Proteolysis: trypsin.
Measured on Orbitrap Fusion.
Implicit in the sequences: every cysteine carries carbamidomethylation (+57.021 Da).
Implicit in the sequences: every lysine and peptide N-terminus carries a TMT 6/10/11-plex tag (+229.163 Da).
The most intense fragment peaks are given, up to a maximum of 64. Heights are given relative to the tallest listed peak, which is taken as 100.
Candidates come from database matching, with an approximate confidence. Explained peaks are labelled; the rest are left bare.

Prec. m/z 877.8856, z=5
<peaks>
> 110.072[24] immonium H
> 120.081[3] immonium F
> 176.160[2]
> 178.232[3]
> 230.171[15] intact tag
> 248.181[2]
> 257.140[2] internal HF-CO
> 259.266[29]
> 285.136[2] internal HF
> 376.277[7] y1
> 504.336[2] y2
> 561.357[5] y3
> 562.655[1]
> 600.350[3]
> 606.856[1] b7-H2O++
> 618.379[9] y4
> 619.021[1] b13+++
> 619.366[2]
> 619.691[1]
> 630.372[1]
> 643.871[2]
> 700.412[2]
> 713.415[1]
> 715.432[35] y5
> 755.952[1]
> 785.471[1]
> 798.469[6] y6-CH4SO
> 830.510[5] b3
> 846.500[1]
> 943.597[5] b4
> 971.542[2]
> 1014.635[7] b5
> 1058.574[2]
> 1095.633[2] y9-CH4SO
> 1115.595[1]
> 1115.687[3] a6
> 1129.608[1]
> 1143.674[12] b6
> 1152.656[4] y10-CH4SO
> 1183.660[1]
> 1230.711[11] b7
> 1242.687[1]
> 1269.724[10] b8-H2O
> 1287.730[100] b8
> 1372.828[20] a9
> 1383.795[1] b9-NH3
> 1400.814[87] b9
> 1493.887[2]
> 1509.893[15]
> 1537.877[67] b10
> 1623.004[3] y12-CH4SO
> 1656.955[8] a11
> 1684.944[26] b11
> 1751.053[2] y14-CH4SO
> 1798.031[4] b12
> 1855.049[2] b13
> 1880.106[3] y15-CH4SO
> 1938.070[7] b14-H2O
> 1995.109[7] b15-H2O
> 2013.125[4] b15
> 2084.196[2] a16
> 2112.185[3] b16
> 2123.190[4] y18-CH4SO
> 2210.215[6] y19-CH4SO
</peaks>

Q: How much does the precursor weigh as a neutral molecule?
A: 4384.392 Da, i.e. (m/z − 1.00728) × 5.

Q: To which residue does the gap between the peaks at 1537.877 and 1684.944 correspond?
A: Spacing 147.067 -> phenylalanine (F), residue mass 147.068.

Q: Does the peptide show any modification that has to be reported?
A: Yes: oxidation on M30.

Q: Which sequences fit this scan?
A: NKELAESGIHFIGTGVSGGEEGALKGPSIM[+15.9949]PGGQK (99%)

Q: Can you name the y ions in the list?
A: y1, y2, y3, y4 and y5.

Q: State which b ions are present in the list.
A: b3, b4, b5, b6, b7, b8, b9, b10, b11, b12, b13, b15 and b16.

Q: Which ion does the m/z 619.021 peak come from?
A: m/z 619.021: b13+++, the first 13 residues (NKELAESGIHFIG), charge 3+.

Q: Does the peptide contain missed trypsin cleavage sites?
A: 2 found, after K2 and K25.